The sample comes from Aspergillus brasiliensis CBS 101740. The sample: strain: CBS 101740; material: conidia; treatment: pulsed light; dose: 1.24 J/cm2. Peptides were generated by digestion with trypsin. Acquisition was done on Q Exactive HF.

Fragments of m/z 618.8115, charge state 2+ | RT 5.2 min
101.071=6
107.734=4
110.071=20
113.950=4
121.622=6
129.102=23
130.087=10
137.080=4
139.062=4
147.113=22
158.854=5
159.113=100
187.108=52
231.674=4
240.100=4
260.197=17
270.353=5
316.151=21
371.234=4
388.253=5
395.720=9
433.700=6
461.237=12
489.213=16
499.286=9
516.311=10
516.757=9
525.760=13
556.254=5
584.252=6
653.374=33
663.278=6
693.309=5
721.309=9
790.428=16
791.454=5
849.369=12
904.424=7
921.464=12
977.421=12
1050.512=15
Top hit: SVEMHHQQLK (99%)
PTMs: none; Elemental formula: C52H85N17O16S; Monoisotopic mass: 1235.6081 Da; Explained intensity: 89%; Bonds covered: 8 of 9; Protein: Elongation factor 1-alpha (ASPBRDRAFT_180763, A0A1L9UG37); Position in protein: 290-299; Neutral mass: 1235.608 Da; Order taken from the database: S1-V2
Fragment ions: 147.113 is y1; 260.197 is y2; 388.253 is y3; 516.311 is y4; 653.374 is y5; 790.428 is y6; 395.720 is y6(2+); 921.464 is y7; 461.237 is y7(2+); 1050.512 is y8; 525.760 is y8(2+); 187.108 is b2; 316.151 is b3; 584.252 is b5; 721.309 is b6; 849.369 is b7; 977.421 is b8; 489.213 is b8(2+); 129.102 is y1-H2O; 130.087 is y1-NH3; 371.234 is y3-NH3; 499.286 is y4-NH3; 516.757 is y8-H2O(2+); 159.113 is a2; 556.254 is a5; 693.309 is a6; 101.071 is imm Q; 110.071 is imm H